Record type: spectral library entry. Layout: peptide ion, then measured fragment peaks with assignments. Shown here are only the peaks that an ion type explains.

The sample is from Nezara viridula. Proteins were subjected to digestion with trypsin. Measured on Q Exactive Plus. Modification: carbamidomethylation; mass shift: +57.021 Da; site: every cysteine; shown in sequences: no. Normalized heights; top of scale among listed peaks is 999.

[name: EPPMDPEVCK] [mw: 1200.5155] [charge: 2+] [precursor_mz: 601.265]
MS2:
84.0447: 87 (immonium E-H2O), 84.0812: 138 (immonium K-NH3), 102.0551: 50 (a1), 129.1021: 280 (y1-H2O), 130.0861: 34 (y1-NH3),
147.1128: 195 (y1), 199.1075: 194 (a2), 209.0915: 508 (b2-H2O), 227.1024: 107 (b2), 306.1449: 235 (b3-H2O),
307.1441: 255 (y2), 326.1715: 32 (int(PEV)), 344.1270: 573 (int(PMD)), 406.2129: 125 (y3), 486.2010: 41 (int(PEVC)),
488.2169: 383 (y8++), 535.2511: 33 (y4), 536.7451: 115 (y9++), 632.3066: 999 (y5), 747.3372: 289 (y6),
878.3746: 116 (y7), 975.4287: 451 (y8)
END
Chance of being right: 99%

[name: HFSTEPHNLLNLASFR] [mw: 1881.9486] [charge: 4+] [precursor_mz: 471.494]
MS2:
158.0920: 73 (y1-NH3), 175.1187: 341 (y1), 200.1391: 69 (int(NL-CO)), 207.1114: 103 (int(FS-CO)), 228.1343: 79 (int(NL)),
235.1055: 31 (int(FS)), 257.1385: 99 (a2), 285.1342: 266 (b2), 305.1604: 55 (y2-NH3), 322.1869: 116 (y2),
341.2174: 40 (int(NLL)), 349.1608: 45 (int(PHN)), 409.2185: 999 (y3), 418.6876: 187 (b7++), 462.2464: 109 (y4-H2O),
463.2298: 57 (y4-NH3), 475.7088: 681 (b8++), 480.2557: 677 (y4), 532.2512: 819 (b9++), 588.7922: 231 (b10++),
593.3395: 101 (y5), 602.2538: 163 (b5), 636.8099: 21 (b11-H2O++), 637.3030: 21 (b11-NH3++), 645.8143: 459 (b11++),
689.3696: 89 (y6-H2O), 702.3558: 54 (b12++), 707.3836: 84 (y6), 836.3683: 25 (b7)
END
Chance of being right: 99%

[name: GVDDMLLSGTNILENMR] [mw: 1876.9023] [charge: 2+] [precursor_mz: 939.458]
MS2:
129.1019: 69 (a2), 157.0966: 65 (b2), 175.1186: 34 (y1), 217.1362: 18 (int(ML-CO)), 245.1319: 24 (int(ML)),
247.0742: 29 (int(DM)), 272.1237: 28 (b3), 306.1594: 16 (y2), 360.1581: 33 (int(DML)), 362.1017: 106 (int(DDM)),
387.1509: 93 (b4), 420.2041: 127 (y3), 475.1846: 73 (int(DDML)), 518.1911: 135 (b5), 549.2457: 142 (y4),
603.2787: 52 (a6), 613.2598: 27 (b6-H2O), 631.2714: 125 (b6), 645.2926: 72 (y5-NH3), 662.3304: 166 (y5),
744.3568: 51 (b7), 775.4156: 18 (y6), 889.4576: 112 (y7), 990.4993: 98 (y8), 1047.5243: 516 (y9),
1116.5486: 61 (y10-H2O), 1117.5449: 62 (y10-NH3), 1134.5565: 999 (y10), 1229.6257: 48 (y11-H2O), 1247.6437: 624 (y11),
1343.6858: 26 (y12-NH3), 1360.7255: 253 (y12), 1491.7743: 28 (y13)
END
Chance of being right: 99%